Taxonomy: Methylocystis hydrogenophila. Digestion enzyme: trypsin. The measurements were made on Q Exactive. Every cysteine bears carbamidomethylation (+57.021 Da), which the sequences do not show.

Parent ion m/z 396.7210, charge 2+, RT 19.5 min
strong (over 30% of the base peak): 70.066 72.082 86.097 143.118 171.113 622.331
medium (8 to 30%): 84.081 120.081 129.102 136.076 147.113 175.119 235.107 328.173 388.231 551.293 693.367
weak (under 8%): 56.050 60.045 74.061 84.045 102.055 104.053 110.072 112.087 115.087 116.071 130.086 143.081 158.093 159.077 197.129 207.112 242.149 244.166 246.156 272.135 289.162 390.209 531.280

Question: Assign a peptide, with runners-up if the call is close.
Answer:
1. VAAYVNR (confidence 99%)

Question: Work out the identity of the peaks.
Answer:
y1 +R 175.119
y2 +N 289.162
y3 +V 388.231
y4 +Y 551.293
y5 +A 622.331
y6 +A 693.367
b2 +VA 171.113
b3 +A 242.149
y1-NH3 158.093
y2-NH3 272.135
a2 143.118
internal-AA-CO 115.087
internal-AA 143.081
internal-AY-CO 207.112
internal-AY 235.107
Imm-V 72.082
Imm-R-NH3 112.087
Imm-Y 136.076

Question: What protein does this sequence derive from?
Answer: Tetratricopeptide repeat protein (F7D13_02855, A0ABX6EDX8, Methylocystis rosea), residues 76 to 82.